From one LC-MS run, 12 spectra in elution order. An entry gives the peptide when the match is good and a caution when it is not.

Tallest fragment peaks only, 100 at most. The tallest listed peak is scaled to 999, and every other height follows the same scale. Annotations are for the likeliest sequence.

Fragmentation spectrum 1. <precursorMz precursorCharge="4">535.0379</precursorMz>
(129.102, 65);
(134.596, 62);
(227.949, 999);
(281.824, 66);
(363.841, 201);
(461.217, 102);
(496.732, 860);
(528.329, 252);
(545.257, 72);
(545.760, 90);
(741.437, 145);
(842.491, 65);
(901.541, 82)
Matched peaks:
* 129.102 = y1-H2O
* 363.841 = b11+++
* 461.217 = b9++
* 496.732 = b10++
* 528.329 = y5
* 545.257 = b11++
* 545.760 = b11++ iso1
* 741.437 = y8
Putative IDs:
- RDPSAHDAAAPPPLAAAPAGRK - 60%

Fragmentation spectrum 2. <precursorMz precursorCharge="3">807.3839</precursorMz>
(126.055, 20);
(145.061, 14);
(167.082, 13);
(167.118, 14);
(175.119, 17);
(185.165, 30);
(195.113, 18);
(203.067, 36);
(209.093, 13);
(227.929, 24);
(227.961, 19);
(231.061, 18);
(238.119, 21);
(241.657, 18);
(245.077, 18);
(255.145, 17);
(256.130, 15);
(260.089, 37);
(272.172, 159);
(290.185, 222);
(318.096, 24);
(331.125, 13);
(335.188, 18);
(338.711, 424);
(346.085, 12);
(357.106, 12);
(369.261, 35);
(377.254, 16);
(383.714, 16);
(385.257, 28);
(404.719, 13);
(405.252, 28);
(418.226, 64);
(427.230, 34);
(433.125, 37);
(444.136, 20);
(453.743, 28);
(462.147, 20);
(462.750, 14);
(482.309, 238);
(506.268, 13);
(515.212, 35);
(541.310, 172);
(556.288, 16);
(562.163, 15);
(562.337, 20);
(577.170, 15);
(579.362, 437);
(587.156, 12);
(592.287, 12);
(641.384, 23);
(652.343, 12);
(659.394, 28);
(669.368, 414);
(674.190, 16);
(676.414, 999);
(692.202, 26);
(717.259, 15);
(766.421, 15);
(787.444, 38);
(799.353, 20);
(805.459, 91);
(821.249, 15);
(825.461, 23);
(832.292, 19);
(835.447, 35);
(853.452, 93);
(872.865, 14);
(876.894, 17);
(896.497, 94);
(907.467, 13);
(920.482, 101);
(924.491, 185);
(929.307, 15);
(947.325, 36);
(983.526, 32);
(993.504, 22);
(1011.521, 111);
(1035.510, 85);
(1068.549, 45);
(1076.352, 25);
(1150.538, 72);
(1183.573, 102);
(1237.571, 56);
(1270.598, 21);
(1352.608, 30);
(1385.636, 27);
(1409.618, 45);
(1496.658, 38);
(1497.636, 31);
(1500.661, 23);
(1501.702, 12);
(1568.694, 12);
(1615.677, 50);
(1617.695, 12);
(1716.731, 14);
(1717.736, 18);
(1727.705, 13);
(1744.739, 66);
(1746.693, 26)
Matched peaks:
* 145.061 = int SG
* 167.118 = int PP-CO
* 175.119 = y1
* 185.165 = a2
* 195.113 = int PP
* 203.067 = int DS
* 231.061 = int DD
* 238.119 = int PSA-H2O
* 241.657 = y4++
* 245.077 = int DE
* 255.145 = y2-NH3
* 256.130 = int PSA
* 260.089 = int SGD
* 272.172 = y2
* 290.185 = y5++
* 318.096 = int DSD
* 331.125 = int ASGD
* 335.188 = b6++
* 338.711 = y6++
* 369.261 = b3
* 383.714 = b7++
* 385.257 = y3
* 405.252 = int PPPL
* 418.226 = b8-H2O++
* 427.230 = b8++
* 453.743 = b9-H2O++
* 462.750 = b9++
* 482.309 = y4
* 506.268 = b10++
* 515.212 = int PSASGD
* 541.310 = b5
* 562.337 = y5-NH3
* 579.362 = y5
* 592.287 = b12++
* 652.343 = b6-NH3
* 659.394 = y6-NH3
* 669.368 = b6
* 676.414 = y6
* 766.421 = b7
* 787.444 = y7-H2O
* 805.459 = y7
* 825.461 = a8
* 835.447 = b8-H2O
* 853.452 = b8
* 872.865 = b17++
* 896.497 = a9
* 907.467 = b9-NH3
* 920.482 = y8
* 924.491 = b9
* 983.526 = a10
* 993.504 = b10-H2O
* 1011.521 = b10
* 1035.510 = y9
* 1068.549 = b11
* 1150.538 = y10
* 1183.573 = b12
* 1237.571 = y11
* 1270.598 = b13
* 1352.608 = y12
* 1385.636 = b14
* 1409.618 = y13
* 1496.658 = y14
* 1500.661 = b15
* 1615.677 = b16
* 1716.731 = a17
* 1717.736 = a17 iso1
* 1727.705 = b17-NH3
* 1744.739 = b17
Putative IDs:
- IVRGDQPSASGDSDDDEPPPLPR - 99%

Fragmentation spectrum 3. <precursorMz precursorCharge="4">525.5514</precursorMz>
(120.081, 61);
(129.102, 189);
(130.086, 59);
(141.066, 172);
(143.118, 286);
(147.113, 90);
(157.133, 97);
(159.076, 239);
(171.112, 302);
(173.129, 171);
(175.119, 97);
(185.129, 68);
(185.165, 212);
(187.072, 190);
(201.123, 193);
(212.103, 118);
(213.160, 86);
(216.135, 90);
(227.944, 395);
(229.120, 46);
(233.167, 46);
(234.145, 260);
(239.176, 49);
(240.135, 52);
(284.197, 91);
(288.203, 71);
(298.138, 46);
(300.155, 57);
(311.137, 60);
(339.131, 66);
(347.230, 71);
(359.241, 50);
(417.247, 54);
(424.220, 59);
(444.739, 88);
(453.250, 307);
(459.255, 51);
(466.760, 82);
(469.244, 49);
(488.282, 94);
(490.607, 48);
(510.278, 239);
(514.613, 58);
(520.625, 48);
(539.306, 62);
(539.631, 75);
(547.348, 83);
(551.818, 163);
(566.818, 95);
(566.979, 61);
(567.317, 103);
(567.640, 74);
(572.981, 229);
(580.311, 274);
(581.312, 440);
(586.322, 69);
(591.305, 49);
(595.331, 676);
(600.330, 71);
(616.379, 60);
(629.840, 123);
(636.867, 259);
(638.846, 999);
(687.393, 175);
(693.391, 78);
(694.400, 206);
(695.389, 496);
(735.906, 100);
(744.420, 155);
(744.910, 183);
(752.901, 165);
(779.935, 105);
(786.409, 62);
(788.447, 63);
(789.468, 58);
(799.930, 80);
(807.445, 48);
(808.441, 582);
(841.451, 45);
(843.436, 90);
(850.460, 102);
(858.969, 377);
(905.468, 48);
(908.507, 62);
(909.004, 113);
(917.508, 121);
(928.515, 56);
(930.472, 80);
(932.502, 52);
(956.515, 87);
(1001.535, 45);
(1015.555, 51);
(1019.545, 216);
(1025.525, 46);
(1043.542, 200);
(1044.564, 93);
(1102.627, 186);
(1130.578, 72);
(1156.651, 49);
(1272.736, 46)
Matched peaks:
* 143.118 = a2
* 171.112 = b2
* 175.119 = y1
* 284.197 = b3
* 359.241 = y3
* 459.255 = y8++
* 488.282 = y4
* 539.306 = y16+++
* 551.818 = y10++
* 572.981 = y17+++
* 616.379 = y5
* 636.867 = y12++
* 687.393 = y13++
* 735.906 = y14-NH3++
* 744.420 = y14++
* 779.935 = y15++
* 799.930 = y16-NH3++
* 808.441 = y16++
* 850.460 = y17-NH3++
* 858.969 = y17++
* 908.507 = y18++
* 909.004 = y18++ iso1
* 917.508 = y8
* 956.515 = y19-NH3++
* 1102.627 = y10
* 1272.736 = y12
Putative IDs:
- VAIVTGANTGIGKETAKELAR - 99%
Likely interfering peptide: ADLSGISGGRDLSISK (3+, m/z 525.95): y1 147.113, b2 187.072, y2 234.145, b3 300.155, y3 347.230, y5 547.348, y10 1019.545

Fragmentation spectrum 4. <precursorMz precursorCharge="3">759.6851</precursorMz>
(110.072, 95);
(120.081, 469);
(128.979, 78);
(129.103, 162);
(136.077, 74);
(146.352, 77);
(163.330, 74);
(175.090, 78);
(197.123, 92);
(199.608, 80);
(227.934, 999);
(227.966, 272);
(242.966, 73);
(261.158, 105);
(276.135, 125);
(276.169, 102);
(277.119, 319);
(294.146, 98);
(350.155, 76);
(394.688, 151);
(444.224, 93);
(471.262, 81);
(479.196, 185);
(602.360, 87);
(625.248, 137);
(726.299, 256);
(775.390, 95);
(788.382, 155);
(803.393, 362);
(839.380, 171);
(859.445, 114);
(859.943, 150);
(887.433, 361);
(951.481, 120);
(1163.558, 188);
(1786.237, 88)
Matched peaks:
* 120.081 = immonium F
* 129.103 = y1-H2O
* 276.135 = y2-H2O
* 277.119 = y2-NH3
* 294.146 = y2
* 394.688 = b6++
* 444.224 = b7++
* 625.248 = y5
* 726.299 = y6
* 788.382 = b6
* 839.380 = y7
* 859.445 = a7
* 887.433 = b7
* 1163.558 = b9
Putative IDs:
- IRENM(+15.99)QVFEFQLTSEDM(+15.99)K - 90%

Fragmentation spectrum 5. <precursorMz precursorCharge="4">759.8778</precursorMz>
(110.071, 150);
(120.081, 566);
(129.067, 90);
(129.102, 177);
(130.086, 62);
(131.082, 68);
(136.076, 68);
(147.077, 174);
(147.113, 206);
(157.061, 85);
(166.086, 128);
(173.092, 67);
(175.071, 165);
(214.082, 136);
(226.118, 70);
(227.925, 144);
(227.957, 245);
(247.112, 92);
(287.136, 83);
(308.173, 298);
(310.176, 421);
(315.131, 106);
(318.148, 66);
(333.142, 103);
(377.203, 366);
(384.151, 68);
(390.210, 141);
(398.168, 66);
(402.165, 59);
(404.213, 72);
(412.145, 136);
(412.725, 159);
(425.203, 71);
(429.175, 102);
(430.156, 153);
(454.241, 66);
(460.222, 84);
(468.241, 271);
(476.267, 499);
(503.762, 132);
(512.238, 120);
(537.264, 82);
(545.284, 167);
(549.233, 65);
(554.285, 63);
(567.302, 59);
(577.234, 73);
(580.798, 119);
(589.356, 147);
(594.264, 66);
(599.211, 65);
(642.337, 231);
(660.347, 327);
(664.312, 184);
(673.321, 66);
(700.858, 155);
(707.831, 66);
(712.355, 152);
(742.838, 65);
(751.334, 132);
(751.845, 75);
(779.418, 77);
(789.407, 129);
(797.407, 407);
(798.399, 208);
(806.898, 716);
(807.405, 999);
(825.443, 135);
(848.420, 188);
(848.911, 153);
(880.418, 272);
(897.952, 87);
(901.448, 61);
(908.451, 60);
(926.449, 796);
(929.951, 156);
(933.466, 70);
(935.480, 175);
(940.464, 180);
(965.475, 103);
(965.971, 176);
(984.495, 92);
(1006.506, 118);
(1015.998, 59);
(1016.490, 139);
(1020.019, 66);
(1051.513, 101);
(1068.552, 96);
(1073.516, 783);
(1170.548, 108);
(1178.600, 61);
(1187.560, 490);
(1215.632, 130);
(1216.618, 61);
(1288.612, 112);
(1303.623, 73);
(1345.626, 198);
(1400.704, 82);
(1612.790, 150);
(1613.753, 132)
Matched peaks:
* 110.071 = immonium H
* 120.081 = immonium F
* 129.102 = y1-H2O
* 130.086 = y1-NH3
* 136.076 = immonium Y
* 147.077 = y2-NH3++
* 147.113 = y1
* 173.092 = int AT
* 247.112 = int VM(+15.99)
* 308.173 = b3
* 310.176 = y2
* 318.148 = int AVM(+15.99)
* 398.168 = int PDGQ
* 404.213 = b8++
* 425.203 = y3
* 460.222 = int PSFQ
* 468.241 = b9++
* 476.267 = b5
* 503.762 = b10++
* 512.238 = y4
* 545.284 = b11-H2O++
* 554.285 = b11++
* 580.798 = b12-H2O++
* 642.337 = b7-H2O
* 660.347 = b7
* 700.858 = y12++
* 712.355 = y6
* 789.407 = b8-H2O
* 806.898 = y14++
* 807.405 = y14++ iso1
* 825.443 = y7
* 848.420 = y15-CH4SO++
* 880.418 = y15++
* 897.952 = y16-CH4SO++
* 929.951 = y16++
* 933.466 = y17-CH4SO++
* 935.480 = b9
* 940.464 = y8
* 965.475 = y17++
* 965.971 = y17++ iso1
* 1006.506 = b10
* 1015.998 = y18++
* 1051.513 = y19++
* 1068.552 = y9
* 1178.600 = b12
* 1215.632 = y10
* 1400.704 = y12
* 1612.790 = y14
Putative IDs:
- IGHPAPSFQATAVM(+15.99)PDGQFKDISLSDYK - 99%

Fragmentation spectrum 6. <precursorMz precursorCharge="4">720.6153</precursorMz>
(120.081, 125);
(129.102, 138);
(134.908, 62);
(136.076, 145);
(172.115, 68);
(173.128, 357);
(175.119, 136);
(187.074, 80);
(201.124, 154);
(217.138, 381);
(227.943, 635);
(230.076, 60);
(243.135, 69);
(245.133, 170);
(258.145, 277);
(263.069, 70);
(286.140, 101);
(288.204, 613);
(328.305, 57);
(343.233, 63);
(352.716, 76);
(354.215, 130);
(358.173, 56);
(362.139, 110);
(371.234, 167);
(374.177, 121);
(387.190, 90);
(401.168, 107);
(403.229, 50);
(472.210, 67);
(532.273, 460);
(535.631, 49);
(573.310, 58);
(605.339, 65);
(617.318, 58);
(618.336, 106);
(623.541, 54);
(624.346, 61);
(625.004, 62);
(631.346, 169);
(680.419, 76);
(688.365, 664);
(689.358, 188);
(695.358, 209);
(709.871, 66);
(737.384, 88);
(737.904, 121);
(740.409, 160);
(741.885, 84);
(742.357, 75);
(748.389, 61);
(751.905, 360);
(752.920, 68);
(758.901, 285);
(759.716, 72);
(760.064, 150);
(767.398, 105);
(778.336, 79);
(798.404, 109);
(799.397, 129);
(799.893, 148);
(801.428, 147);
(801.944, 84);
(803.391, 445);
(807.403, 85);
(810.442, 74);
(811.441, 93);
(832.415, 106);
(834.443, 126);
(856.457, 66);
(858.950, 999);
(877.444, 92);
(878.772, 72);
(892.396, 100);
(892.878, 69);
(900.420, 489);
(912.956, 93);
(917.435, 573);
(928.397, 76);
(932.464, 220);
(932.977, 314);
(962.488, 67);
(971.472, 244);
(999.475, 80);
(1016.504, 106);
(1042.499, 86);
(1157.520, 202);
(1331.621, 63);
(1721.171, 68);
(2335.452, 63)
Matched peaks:
* 136.076 = immonium Y
* 173.128 = a2
* 175.119 = y1
* 201.124 = b2
* 230.076 = int ND
* 258.145 = b3
* 263.069 = int DM(+15.99)
* 286.140 = int GVE
* 288.204 = y2
* 343.233 = a4
* 362.139 = int VDM(+15.99)
* 371.234 = b4
* 401.168 = int DGVE
* 403.229 = y3
* 532.273 = y4
* 573.310 = b6-H2O
* 631.346 = y5
* 688.365 = y6
* 695.358 = b13++
* 751.905 = b14++
* 801.428 = b15++
* 803.391 = y7
* 834.443 = b8
* 858.950 = b16++
* 917.435 = y8
* 932.464 = b17++
* 962.488 = b9
* 999.475 = y9-NH3
* 1016.504 = y9
Putative IDs:
- SLGLYGKDQREAALVDM(+15.99)VNDGVEDLR - 99%

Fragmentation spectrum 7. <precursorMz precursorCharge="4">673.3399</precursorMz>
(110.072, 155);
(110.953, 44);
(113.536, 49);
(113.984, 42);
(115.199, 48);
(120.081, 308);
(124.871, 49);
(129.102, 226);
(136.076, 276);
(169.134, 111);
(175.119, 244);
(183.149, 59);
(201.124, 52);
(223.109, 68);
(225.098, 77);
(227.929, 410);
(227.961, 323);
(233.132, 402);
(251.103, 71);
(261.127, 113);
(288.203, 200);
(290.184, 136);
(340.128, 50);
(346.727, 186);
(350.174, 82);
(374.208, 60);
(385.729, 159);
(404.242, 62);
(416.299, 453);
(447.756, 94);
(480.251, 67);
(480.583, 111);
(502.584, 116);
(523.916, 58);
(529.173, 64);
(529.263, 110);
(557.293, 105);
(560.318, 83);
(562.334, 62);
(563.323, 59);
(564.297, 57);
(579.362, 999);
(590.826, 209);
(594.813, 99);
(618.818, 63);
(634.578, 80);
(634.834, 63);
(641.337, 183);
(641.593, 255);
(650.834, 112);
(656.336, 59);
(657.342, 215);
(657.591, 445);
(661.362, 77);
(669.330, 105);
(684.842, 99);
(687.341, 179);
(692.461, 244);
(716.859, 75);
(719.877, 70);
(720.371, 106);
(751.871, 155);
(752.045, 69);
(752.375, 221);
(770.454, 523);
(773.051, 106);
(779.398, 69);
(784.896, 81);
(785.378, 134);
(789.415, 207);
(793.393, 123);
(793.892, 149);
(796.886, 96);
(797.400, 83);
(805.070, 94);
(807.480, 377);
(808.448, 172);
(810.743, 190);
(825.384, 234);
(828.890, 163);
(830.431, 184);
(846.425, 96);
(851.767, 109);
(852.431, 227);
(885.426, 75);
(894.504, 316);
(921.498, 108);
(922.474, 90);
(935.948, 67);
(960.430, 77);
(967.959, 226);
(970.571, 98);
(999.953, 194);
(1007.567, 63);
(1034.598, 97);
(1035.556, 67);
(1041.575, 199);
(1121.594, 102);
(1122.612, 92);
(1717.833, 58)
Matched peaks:
* 110.072 = immonium H
* 120.081 = immonium F
* 136.076 = immonium Y
* 175.119 = y1
* 201.124 = int IS
* 225.098 = int SH
* 233.132 = a2
* 261.127 = b2
* 288.203 = y2
* 290.184 = y4++
* 340.128 = int SHD
* 346.727 = y5++
* 374.208 = b3
* 404.242 = y6++
* 416.299 = y3
* 447.756 = y7++
* 523.916 = y12+++
* 529.173 = int HDEM(+15.99)
* 562.334 = y4-NH3
* 579.362 = y4
* 594.813 = y9++
* 657.342 = prec-CH4SO++++
* 657.591 = prec-CH4SO++++ iso1
* 687.341 = b11++
* 751.871 = b12++
* 752.375 = b12++ iso1
* 773.051 = y18+++
* 785.378 = y12++
* 796.886 = y13-CH4SO++
* 807.480 = y6
* 810.743 = y19+++
* 825.384 = b13++
* 828.890 = y13++
* 885.426 = y14++
* 894.504 = y7
* 921.498 = b7
* 970.571 = b8-CH4SO
* 999.953 = b16++
* 1041.575 = y8
* 1121.594 = b9
Putative IDs:
- M(+15.99)IIYRDLISHDEM(+15.99)FSDIYKIR - 99%

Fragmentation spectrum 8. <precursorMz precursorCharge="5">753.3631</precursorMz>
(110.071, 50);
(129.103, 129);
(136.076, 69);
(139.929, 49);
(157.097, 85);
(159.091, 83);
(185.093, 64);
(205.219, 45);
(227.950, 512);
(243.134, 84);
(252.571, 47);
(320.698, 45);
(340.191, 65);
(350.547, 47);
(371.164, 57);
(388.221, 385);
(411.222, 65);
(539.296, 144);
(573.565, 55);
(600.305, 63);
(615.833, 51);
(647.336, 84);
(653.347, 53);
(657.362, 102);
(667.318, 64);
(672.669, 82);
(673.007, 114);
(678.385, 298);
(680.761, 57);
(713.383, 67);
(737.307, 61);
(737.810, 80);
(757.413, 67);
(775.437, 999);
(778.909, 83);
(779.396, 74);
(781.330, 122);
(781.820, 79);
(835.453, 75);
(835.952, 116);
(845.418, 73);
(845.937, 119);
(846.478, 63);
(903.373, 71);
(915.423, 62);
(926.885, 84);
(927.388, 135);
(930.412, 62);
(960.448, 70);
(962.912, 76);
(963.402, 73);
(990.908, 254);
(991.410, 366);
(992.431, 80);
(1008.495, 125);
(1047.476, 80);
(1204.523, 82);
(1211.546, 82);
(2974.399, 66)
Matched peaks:
* 110.071 = immonium H
* 129.103 = y1-H2O
* 136.076 = immonium Y
* 157.097 = a2
* 159.091 = immonium W
* 185.093 = b2
* 243.134 = int LE
* 388.221 = y7++
* 411.222 = y3
* 539.296 = int PKNQA
* 657.362 = y12++
* 678.385 = y6
* 680.761 = b11++
* 737.307 = b12++
* 737.810 = b12++ iso1
* 757.413 = y7-H2O
* 775.437 = y7
* 778.909 = y14++
* 835.453 = y15++
* 835.952 = y15++ iso1
* 846.478 = y8
* 926.885 = b15++
* 927.388 = b15++ iso1
* 930.412 = b24+++
* 990.908 = b17++
* 991.410 = b17++ iso1
Putative IDs:
- SPWSM(+15.99)DENLM(+15.99)HISYEAGILENPKNQAPPGLYTK - 90%

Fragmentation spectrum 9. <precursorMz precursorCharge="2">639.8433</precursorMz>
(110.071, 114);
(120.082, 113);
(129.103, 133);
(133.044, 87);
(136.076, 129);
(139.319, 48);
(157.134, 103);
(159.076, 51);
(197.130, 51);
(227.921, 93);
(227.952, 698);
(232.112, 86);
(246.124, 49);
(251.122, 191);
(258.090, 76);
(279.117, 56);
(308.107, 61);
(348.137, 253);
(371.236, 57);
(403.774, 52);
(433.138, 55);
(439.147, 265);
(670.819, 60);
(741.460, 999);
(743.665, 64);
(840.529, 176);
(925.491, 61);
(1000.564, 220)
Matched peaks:
* 120.082 = immonium F
* 133.044 = immonium C(cam)
* 197.130 = int VP
* 251.122 = a2
* 279.117 = b2
* 308.107 = int FC(+57.02)
* 371.236 = y7++
* 439.147 = b3
* 741.460 = y7
* 840.529 = y8
* 1000.564 = y9
Putative IDs:
- MFC(+57.02)VPSVIVAR - 90%

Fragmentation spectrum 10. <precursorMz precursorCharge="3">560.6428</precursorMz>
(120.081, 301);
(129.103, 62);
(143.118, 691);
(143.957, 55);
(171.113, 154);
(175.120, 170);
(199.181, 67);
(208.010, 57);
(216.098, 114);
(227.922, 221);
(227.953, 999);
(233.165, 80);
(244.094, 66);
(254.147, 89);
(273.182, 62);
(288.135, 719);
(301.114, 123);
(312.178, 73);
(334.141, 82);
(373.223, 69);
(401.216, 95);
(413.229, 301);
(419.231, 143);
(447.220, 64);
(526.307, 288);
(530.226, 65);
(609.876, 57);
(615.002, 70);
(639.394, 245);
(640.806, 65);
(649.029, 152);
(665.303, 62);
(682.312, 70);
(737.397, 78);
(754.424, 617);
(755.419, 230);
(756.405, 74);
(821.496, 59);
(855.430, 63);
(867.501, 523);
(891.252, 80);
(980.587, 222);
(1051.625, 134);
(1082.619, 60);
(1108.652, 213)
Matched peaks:
* 143.118 = a2
* 171.113 = b2
* 175.120 = y1
* 216.098 = int TN
* 244.094 = int NE
* 301.114 = int NEG
* 312.178 = y2
* 413.229 = y3
* 526.307 = y4
* 639.394 = y5
* 682.312 = b8-H2O
* 737.397 = y6-NH3
* 754.424 = y6
* 755.419 = y14++
* 867.501 = y7
* 980.587 = y8
* 1051.625 = y9
* 1108.652 = y10
Putative IDs:
- GLGTNEGAIIDIITHR - 99%

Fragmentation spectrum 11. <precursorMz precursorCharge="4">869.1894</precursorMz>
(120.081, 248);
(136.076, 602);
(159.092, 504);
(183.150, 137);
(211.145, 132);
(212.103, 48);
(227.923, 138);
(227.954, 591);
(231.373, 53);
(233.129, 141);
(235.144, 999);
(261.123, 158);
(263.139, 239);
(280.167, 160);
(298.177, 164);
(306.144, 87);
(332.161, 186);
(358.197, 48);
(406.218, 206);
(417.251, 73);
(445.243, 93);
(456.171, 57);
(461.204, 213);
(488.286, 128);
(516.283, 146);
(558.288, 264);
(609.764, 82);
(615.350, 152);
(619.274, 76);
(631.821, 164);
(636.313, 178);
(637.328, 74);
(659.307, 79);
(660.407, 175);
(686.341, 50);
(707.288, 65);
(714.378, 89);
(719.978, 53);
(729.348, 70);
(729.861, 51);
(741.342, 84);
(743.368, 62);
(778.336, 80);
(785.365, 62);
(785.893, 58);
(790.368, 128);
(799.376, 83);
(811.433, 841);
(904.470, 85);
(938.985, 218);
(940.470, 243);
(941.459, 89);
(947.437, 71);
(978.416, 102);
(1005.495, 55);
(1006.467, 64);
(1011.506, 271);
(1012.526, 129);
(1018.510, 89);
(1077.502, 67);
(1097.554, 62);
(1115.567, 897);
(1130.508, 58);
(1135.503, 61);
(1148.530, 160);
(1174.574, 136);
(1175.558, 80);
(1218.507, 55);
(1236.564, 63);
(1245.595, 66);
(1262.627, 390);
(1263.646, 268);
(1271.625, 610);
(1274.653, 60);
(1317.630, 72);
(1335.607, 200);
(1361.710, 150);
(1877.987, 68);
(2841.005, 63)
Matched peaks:
* 120.081 = immonium F
* 136.076 = immonium Y
* 235.144 = a2
* 263.139 = b2
* 280.167 = int TVP-H2O
* 298.177 = int TVP
* 306.144 = int SFA
* 445.243 = int PISF
* 456.171 = int PNED
* 516.283 = int PISFA
* 558.288 = y10++
* 615.350 = int PISFAV
* 631.821 = y11++
* 660.407 = y6
* 707.288 = b7
* 790.368 = b16-H2O++
* 799.376 = b16++
* 904.470 = y8
* 938.985 = y17++
* 1005.495 = b10
* 1018.510 = y9
* 1097.554 = y10-H2O
* 1115.567 = y10
* 1175.558 = b12-H2O
* 1245.595 = y11-NH3
* 1262.627 = y11
* 1361.710 = y12
Putative IDs:
- YVGGTNDKGIGMGM(+15.99)TVPISFAVFPNEDGSLQKK - 50%
- YVGGTNDKGIGM(+15.99)GMTVPISFAVFPNEDGSLQKK - 35%

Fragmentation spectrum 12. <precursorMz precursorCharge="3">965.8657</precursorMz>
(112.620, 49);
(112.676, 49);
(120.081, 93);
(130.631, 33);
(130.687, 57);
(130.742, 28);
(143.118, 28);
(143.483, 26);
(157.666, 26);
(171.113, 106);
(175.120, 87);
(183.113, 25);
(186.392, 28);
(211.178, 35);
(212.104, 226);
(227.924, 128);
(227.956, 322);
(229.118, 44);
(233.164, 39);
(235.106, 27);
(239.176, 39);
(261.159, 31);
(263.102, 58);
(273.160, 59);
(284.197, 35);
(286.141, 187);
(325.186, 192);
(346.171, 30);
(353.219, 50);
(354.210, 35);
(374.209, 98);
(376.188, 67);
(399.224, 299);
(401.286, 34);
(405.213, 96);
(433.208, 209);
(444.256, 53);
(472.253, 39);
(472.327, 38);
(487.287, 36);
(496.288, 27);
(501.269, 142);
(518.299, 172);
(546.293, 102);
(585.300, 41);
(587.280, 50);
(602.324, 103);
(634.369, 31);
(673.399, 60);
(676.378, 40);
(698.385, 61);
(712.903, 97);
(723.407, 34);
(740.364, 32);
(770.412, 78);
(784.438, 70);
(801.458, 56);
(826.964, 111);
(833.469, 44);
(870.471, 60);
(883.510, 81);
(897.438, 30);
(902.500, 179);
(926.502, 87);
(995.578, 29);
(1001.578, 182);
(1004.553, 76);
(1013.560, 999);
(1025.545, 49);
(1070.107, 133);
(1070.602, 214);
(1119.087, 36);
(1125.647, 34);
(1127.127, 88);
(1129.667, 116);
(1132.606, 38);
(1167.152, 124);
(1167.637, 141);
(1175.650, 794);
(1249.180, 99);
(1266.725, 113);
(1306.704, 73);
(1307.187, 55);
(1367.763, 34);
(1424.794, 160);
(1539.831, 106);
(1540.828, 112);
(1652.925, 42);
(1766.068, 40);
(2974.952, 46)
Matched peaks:
* 120.081 = immonium F
* 143.118 = a2
* 171.113 = b2
* 175.120 = y1
* 212.104 = int PN
* 229.118 = int LD
* 235.106 = int DF-CO
* 263.102 = int DF
* 284.197 = b3
* 286.141 = int GLD
* 325.186 = int PNL
* 374.209 = int LPY
* 376.188 = int LDF
* 399.224 = b4
* 401.286 = y3
* 433.208 = int GLDF
* 472.253 = int FPNL
* 472.327 = y4
* 518.299 = a5
* 546.293 = b5
* 585.300 = int PNLPY
* 602.324 = int PYLID
* 673.399 = y6
* 698.385 = int PNLPYL
* 712.903 = y13++
* 740.364 = b7-NH3
* 770.412 = y14++
* 784.438 = y7-NH3
* 801.458 = y7
* 826.964 = y15++
* 870.471 = b8
* 883.510 = y16++
* 902.500 = y8
* 1001.578 = y9
* 1004.553 = y18-H2O++
* 1013.560 = y18++
* 1070.107 = y19++
* 1070.602 = y19++ iso1
* 1127.127 = y20++
* 1129.667 = y10
* 1167.152 = y21-NH3++
* 1175.650 = y21++
* 1249.180 = y22++
* 1266.725 = y11
* 1306.704 = y23++
* 1367.763 = y12
* 1424.794 = y13
* 1539.831 = y14
* 1540.828 = y14 iso1
* 1652.925 = y15
Putative IDs:
- LGLDFPNLPYLIDGTHKVTQSNAILR - 99%

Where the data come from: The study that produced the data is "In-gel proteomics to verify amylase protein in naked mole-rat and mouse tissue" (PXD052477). The study's record names Mus musculus and Heterocephalus glaber. Sample details: extract: in-gel tryptic digest. The digest was prepared with trypsin. Acquisition details: instrument Orbitrap Exploris 480, fragmentation HCD.